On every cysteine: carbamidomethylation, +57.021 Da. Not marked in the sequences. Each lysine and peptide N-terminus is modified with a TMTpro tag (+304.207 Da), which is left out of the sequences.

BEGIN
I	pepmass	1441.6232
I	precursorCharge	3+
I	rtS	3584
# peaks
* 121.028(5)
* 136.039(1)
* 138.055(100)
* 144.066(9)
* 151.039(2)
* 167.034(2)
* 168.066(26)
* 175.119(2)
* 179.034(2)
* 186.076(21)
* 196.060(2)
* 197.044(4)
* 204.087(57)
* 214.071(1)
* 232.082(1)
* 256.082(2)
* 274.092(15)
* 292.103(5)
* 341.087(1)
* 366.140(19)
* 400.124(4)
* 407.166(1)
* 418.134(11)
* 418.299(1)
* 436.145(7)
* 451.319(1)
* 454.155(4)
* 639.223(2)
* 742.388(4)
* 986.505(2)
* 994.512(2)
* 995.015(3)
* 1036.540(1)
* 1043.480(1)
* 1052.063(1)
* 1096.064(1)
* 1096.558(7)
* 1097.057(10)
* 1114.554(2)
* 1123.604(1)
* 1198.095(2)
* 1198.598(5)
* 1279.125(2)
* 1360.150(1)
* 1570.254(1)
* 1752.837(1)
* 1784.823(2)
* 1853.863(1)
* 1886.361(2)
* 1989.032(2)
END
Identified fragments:
y_1 +R: 175.119
y_5: 742.388
y_8 +GED: 1043.480
b_1 +L: 418.299
oxonium HexNAc fragment: 138.055
oxonium HexNAc fragment: 144.066
oxonium HexNAc-2H2O: 168.066
oxonium HexNAc-H2O: 186.076
oxonium HexNAc: 204.087
oxonium HexHexNAc: 366.140
Y0^2: 994.512
Y1^2: 1096.064
Y0^2+i: 995.015
Peptide: LANLTQGEDQYYLR plus an N-glycan near 2335 Da; its composition is open, probability 90%
Observed mass: 4321.848 Da

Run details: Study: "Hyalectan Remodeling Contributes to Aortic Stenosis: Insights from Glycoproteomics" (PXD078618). Sample: Homo sapiens. The sample: material: aortic valve leaflet; extract: guanidine HCl extract, glycopeptide enriched (HILIC-Z); multiplexed groups: control valve, noncalcified and calcified regions of diseased valve, pooled reference. Protease for the digest: trypsin. Fragmentation: HCD; instrument: Orbitrap Ascend.